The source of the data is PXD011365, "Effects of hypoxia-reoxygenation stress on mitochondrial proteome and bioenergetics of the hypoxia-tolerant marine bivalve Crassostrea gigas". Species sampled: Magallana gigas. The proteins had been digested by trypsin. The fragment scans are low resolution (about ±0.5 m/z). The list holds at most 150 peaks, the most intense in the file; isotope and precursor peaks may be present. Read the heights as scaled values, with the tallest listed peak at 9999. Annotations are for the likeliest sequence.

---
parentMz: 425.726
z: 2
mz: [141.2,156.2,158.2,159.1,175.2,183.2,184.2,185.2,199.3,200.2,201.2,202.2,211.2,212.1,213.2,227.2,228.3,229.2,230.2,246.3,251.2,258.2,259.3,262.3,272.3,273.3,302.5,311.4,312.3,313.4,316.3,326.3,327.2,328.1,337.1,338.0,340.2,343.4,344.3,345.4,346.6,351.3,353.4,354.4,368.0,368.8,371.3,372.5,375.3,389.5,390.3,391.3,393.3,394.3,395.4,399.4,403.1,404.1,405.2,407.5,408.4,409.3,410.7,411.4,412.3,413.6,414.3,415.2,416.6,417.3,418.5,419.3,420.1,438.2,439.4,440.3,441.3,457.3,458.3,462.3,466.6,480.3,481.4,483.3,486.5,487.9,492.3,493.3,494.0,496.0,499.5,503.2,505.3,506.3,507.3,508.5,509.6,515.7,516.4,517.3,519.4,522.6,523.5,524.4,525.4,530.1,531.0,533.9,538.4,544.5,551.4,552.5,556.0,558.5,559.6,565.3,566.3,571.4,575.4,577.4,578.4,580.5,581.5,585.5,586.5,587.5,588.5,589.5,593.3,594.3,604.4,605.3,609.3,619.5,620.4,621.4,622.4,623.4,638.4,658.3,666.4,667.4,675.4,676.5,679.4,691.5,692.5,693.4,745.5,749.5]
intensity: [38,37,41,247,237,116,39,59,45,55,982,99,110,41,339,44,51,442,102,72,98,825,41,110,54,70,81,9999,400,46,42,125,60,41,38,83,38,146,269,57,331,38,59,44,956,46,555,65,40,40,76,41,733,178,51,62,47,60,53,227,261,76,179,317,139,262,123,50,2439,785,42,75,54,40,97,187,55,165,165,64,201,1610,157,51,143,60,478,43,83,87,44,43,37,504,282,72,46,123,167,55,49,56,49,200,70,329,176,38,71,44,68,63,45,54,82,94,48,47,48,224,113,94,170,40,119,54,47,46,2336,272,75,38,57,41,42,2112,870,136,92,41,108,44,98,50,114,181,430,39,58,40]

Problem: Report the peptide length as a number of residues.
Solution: It contains 8 residues.

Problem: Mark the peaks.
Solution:
175.2	y1 +R
393.3	y3 +MS
480.3	y4 +S
593.3	y5 +L
692.5	y6 +V
159.1	b2 +TG
258.2	b3 +V
371.3	b4 +L
416.6	precursor-H2O²⁺
372.5	b4 M+1
394.3	y3 M+1
481.4	y4 M+1
594.3	y5 M+1
693.4	y6 M+1

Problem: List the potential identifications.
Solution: TGVLSMSR (99%)